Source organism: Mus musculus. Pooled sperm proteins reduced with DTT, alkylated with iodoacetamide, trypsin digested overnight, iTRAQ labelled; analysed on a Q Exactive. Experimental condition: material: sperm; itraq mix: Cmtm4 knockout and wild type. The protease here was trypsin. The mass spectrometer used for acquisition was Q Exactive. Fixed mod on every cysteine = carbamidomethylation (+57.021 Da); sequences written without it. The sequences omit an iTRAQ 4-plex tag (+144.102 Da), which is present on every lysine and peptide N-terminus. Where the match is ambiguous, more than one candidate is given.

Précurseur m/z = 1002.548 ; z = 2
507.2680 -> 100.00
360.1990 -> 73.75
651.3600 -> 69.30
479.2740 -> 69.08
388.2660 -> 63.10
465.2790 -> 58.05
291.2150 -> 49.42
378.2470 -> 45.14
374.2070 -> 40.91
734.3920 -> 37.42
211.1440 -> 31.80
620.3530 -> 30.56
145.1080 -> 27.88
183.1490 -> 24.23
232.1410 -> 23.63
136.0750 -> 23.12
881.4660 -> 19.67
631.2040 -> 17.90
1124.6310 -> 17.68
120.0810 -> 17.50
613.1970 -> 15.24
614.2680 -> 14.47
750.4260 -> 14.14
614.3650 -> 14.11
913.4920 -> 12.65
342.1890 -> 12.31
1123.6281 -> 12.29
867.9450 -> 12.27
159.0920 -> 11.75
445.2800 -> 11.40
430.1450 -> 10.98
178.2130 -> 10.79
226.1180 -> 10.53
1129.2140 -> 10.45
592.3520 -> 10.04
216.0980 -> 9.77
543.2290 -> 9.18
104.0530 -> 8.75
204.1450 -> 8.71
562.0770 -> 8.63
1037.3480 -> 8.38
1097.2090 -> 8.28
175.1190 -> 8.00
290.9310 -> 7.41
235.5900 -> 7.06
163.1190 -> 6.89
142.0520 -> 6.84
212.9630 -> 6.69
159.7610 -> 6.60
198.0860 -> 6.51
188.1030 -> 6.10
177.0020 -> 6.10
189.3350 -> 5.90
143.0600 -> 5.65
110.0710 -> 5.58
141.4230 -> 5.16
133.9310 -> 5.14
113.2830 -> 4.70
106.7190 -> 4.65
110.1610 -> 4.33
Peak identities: y1 = 291.2150, y2 = 378.2470, y3 = 465.2790, y4 = 651.3600, y5 = 750.4260, y6 = 913.4920, y8 = 1123.6281, b1 = 232.1410, b2 = 360.1990, b3 = 507.2680, b4 = 620.3530, b5 = 734.3920, b6 = 881.4660, b2-H2O = 342.1890, a1 = 204.1450, a3 = 479.2740, int. PI-CO = 183.1490, int. PI = 211.1440, int. PIY = 374.2070, imm. F = 120.0810, imm. Y = 136.0750, imm. W = 159.0920, cleaved tag = 145.1080
Proposed peptide: SQFINFPIYVWSSK (0.99)
Share of listed intensity explained: 68%
Species: Mus musculus
Specificity: one end was not made by the enzyme